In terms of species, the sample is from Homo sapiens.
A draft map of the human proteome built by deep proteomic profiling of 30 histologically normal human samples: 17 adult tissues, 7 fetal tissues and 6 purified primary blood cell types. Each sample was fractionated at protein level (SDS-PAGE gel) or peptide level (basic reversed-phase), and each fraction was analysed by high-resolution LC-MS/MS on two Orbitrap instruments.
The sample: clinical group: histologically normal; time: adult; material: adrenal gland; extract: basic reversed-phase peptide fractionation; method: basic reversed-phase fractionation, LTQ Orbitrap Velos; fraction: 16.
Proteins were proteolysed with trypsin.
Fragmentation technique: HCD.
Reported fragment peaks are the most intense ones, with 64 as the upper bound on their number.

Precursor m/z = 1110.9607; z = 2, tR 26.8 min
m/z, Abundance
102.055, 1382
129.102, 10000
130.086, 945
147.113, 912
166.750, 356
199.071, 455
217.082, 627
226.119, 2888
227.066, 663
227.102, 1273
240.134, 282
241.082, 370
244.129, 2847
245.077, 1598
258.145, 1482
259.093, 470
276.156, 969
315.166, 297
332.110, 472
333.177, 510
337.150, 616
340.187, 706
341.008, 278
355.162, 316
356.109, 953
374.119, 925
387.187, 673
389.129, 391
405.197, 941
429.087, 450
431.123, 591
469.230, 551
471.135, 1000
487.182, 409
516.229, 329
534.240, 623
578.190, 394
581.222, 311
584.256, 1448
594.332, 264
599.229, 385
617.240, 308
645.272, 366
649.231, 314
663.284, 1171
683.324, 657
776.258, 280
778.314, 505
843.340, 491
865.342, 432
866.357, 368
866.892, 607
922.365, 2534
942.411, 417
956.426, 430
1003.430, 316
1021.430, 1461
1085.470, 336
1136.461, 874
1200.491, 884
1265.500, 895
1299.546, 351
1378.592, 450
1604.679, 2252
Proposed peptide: [+43.0058]-ESNDKPEIEDVGSDEEEEK
Confidence: highly likely
Modifications: carbamylation on the N-terminus
Monoisotopic mass: 2219.9190 Da
Explained intensity: 77%
Bond coverage: 14 of 18
Observed mass: 2219.907 Da
Peaks accounted for: 102.055 -> imm(E) | 129.102 -> y1-H2O+ | 130.086 -> y1-NH3+ | 147.113 -> y1+ | 226.119 -> int(VGS-H2O) | 244.129 -> int(VGS) | 258.145 -> y2-H2O+ | 276.156 -> y2+ | 332.110 -> int(SDE) | 340.187 -> int(PEI) | 356.109 -> int(DEE-H2O) | 374.119 -> int(DEE) | 387.187 -> y3-H2O+ | 389.129 -> int(GSDE) | 405.197 -> y3+ | 469.230 -> int(PEIE) | 516.229 -> y4-H2O+ | 534.240 -> y4+ | 584.256 -> int(PEIED) | 617.240 -> b5+ | 645.272 -> y5-H2O+ | 663.284 -> y5+ | 683.324 -> int(PEIEDV) | 778.314 -> y6+ | 843.340 -> b7+ | 865.342 -> y7+ | 866.892 -> y15++ | 922.365 -> y8+ | 956.426 -> b8+ | 1003.430 -> y9-H2O+ | 1021.430 -> y9+ | 1085.470 -> b9+ | 1136.461 -> y10+ | 1200.491 -> b10+ | 1265.500 -> y11+ | 1299.546 -> b11+ | 1378.592 -> y12+ | 1604.679 -> y14+